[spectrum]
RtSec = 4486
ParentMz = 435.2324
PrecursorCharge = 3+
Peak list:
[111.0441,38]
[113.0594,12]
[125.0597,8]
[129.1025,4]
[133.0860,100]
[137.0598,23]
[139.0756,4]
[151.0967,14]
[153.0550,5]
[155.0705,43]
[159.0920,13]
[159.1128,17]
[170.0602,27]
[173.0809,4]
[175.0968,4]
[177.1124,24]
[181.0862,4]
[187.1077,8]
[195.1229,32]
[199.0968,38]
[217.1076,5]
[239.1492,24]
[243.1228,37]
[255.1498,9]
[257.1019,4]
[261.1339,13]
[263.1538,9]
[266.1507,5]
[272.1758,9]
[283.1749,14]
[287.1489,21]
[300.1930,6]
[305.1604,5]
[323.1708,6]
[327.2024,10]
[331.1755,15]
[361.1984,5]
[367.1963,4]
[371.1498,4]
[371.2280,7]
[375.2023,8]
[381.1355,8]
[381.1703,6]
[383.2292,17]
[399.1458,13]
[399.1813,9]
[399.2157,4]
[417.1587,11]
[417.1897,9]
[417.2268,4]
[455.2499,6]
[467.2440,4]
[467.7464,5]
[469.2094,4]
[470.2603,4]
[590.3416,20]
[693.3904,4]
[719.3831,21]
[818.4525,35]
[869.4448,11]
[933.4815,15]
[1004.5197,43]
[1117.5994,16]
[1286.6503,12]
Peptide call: WIADVETKRW
Match confidence: secure
Calculated mass: 1302.6721 Da | Precursor mass error: +2.5 ppm | Intensity explained: 20% | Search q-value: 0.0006 | Source protein: E3 ISG15--protein ligase HERC5 (HERC5, Q9UII4) | Organism: Homo sapiens | Observed mass: 1302.675 Da | Order taken from the database: T7-K8, R9-W10
Annotated peaks: 361.1984 (y2+), 590.3416 (y4+), 719.3831 (y5+), 818.4525 (y6+), 933.4815 (y7+), 467.2440 (y7++), 1004.5197 (y8+), 1117.5994 (y9+), 272.1758 (a2+), 159.0920 (W immonium)

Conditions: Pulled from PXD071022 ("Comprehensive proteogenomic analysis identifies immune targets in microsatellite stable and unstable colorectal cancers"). The sample is from Homo sapiens. Recorded for this sample: material: primary tumor tissue (large intestine); clinical group: colorectal adenocarcinoma; extract: HLA class I peptides (W6/32 immunoprecipitation). The peptides went into the measurement without being digested by a protease. Recorded on Orbitrap Ascend.